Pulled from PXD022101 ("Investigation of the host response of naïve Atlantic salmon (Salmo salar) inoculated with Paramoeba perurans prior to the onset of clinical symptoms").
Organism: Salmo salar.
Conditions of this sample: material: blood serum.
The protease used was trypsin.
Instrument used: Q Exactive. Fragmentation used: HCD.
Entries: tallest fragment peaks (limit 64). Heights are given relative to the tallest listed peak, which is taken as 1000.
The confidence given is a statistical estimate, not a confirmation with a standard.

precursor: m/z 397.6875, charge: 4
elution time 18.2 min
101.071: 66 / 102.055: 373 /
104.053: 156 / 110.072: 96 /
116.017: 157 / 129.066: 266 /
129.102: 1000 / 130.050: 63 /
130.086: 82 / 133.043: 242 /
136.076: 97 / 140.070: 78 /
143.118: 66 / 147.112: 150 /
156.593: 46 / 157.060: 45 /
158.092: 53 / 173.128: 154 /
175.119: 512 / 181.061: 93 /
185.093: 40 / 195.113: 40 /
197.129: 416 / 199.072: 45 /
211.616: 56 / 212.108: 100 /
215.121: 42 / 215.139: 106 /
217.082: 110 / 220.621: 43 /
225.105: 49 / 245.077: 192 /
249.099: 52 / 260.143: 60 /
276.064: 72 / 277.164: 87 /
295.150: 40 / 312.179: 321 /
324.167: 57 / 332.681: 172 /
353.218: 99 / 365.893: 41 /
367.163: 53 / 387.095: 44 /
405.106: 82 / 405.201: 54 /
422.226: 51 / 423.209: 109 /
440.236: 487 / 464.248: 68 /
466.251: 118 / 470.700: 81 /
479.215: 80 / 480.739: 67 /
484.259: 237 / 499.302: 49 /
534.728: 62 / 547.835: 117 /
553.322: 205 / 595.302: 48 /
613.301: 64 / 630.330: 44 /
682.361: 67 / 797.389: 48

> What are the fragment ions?
y1	175.119
y3	440.236
a1	102.055
y2	312.179
imm(C(cam))	133.043
b4-H2O	484.259
y4	553.322
internal-DE	245.077
y5-H2O 2+	332.681
imm(M)	104.053
internal-DE-CO	217.082
y3-NH3	423.209
a2	215.139
y3-NH3 2+	212.108
b3-H2O	353.218
imm(H)	110.072
y4 2+	277.164
internal-EC[Carbamidomethyl]D	405.106
y7-NH3 2+	470.700
y7 2+	479.215
internal-C[Carbamidomethyl]D	276.064
y5	682.361
imm(Q)	101.071
b5-H2O	613.301
y8-H2O 2+	534.728
internal-KM	260.143
y1-NH3	158.092
y3-H2O	422.226
y6	797.389
y2 2+	156.593
internal-EC[Carbamidomethyl]D-H2O	387.095
y3 2+	220.621
y2-NH3	295.150

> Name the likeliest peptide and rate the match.
1. EIKMEC[Carbamidomethyl]DEIQHR	very strong

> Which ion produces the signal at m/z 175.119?
Ion y1 is the peak at m/z 175.119: the last residue (R), charge 1+.

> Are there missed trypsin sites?
1, after K3.

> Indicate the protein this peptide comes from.
Leucine-rich repeat-containing protein DDB_G0290503 isoform X1 (LOC106569441, A0ABM3CUI0), residues 2050 to 2061.

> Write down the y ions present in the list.
y1, y2, y3, y4, y5, y6 and y7.